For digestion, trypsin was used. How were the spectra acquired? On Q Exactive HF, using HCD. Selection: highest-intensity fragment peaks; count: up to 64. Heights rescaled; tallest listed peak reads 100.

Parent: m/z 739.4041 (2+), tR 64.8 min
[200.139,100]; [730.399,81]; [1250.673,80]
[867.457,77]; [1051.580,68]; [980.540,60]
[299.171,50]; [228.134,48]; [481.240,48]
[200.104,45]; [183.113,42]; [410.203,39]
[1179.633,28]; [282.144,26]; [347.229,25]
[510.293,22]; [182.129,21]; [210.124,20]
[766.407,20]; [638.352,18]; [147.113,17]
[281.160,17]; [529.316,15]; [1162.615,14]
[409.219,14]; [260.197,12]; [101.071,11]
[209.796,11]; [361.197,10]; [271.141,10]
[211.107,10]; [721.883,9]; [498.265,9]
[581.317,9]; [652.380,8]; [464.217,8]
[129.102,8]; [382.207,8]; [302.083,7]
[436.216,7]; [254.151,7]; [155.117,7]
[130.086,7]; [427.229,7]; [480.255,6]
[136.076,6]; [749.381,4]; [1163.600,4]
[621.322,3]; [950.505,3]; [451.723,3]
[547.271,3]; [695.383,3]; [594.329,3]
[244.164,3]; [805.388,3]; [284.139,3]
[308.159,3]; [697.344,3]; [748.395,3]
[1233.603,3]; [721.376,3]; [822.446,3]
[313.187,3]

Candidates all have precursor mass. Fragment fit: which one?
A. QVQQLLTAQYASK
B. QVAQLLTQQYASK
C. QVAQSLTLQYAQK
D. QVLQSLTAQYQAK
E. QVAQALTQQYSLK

QVAQALTQQYSLK, labeled E.

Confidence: almost certain
Matched peaks: 101.071 is a1, 129.102 is y1-H2O, 130.086 is y1-NH3, 136.076 is immonium Y, 147.113 is y1, 200.104 is internal-AQ, 200.139 is a2, 210.124 is b2-H2O, 211.107 is b2-NH3, 228.134 is b2, 260.197 is y2, 271.141 is internal-AQA, 281.160 is b3-H2O, 282.144 is b3-NH3, 299.171 is b3, 313.187 is internal-QAL, 347.229 is y3, 409.219 is b4-H2O, 410.203 is b4-NH3, 427.229 is b4, 480.255 is b5-H2O, 481.240 is b5-NH3, 498.265 is b5, 510.293 is y4, 581.317 is y10-H2O++, 594.329 is b6-NH3, 621.322 is y5-NH3, 638.352 is y5, 730.399 is precursor-H2O++, 748.395 is y6-H2O, 749.381 is y6-NH3, 766.407 is y6, 822.446 is b8-H2O, 867.457 is y7, 950.505 is b9-H2O, 980.540 is y8, 1051.580 is y9, 1162.615 is y10-NH3, 1179.633 is y10, 1250.673 is y11